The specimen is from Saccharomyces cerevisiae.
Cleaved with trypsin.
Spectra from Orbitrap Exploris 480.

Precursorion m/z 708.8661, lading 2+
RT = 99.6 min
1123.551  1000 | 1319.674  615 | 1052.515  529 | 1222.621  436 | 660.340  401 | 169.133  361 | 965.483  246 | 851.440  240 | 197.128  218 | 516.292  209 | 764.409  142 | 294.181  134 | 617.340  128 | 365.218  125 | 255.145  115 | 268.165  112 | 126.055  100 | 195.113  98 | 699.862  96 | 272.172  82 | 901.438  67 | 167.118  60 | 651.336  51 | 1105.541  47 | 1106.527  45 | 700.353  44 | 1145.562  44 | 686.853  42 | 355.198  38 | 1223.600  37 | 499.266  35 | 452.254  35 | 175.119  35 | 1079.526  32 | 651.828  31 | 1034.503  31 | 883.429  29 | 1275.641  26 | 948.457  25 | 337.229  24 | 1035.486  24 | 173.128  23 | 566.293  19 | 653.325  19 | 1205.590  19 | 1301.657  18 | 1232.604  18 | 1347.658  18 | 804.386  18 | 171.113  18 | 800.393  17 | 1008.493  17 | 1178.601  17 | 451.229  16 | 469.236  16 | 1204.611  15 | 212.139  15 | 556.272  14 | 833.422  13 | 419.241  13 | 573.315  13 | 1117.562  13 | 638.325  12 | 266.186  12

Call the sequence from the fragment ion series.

The precursor at m/z 708.8661 with charge 2+ has a neutral mass of 1415.718 Da.

y ions, from the C-terminus, starting at water plus a proton (19.018):
y1 175.119: +156.101 = R
y2 272.172: +97.053 = P
y3 419.241: +147.069 = F
y4 516.292: +97.051 = P
y5 617.340: +101.048 = T
y6 764.409: +147.069 = F
y7 851.440: +87.031 = S
y8 965.483: +114.043 = N
y9 1052.515: +87.032 = S
y10 1123.551: +71.036 = A
y11 1222.621: +99.070 = V
y12 1319.674: +97.053 = P
Spacing between the final y ion and MH+: 97.05 = P

Take a proton (1.007) as the start and read the b series from the N-terminus:
b2 195.113: +194.106 = tentatively P + P
b3 294.181: +99.068 = V
b4 365.218: +71.037 = A
b5 452.254: +87.036 = S
b6 566.293: +114.039 = N
b7 653.325: +87.032 = S
b8 800.393: +147.068 = F
b9 901.438: +101.045 = T
b11 1145.562: +244.124 = possibly F + P, or L/I + M (order not shown)
Taking water and the last b ion from MH+ leaves 253.15 = possibly P + R (order not shown)

Spectrum assigned to PPVASNSFTPFPR (calc. 1415.720 Da).

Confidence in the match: 99%
Assignments: 167.118 a2, 169.133 PV-CO internal, 171.113 VA internal, 175.119 y1, 195.113 b2, 197.128 PV internal, 255.145 y2-NH3, 266.186 a3, 268.165 PVA internal, 272.172 y2, 294.181 b3, 355.198 PVAS internal, 365.218 b4, 419.241 y3, 452.254 b5, 499.266 y4-NH3, 516.292 y4, 556.272 PVASNS internal, 566.293 b6, 617.340 y5, 651.336 y12-H2O++, 651.828 y12-NH3++, 653.325 b7, 660.340 y12++, 699.862 p-H2O++, 700.353 p-NH3++, 764.409 y6, 800.393 b8, 833.422 y7-H2O, 851.440 y7, 883.429 b9-H2O, 901.438 b9, 948.457 y8-NH3, 965.483 y8, 1034.503 y9-H2O, 1035.486 y9-NH3, 1052.515 y9, 1105.541 y10-H2O, 1106.527 y10-NH3, 1117.562 a11, 1123.551 y10, 1145.562 b11, 1204.611 y11-H2O, 1205.590 y11-NH3, 1222.621 y11, 1301.657 y12-H2O, 1319.674 y12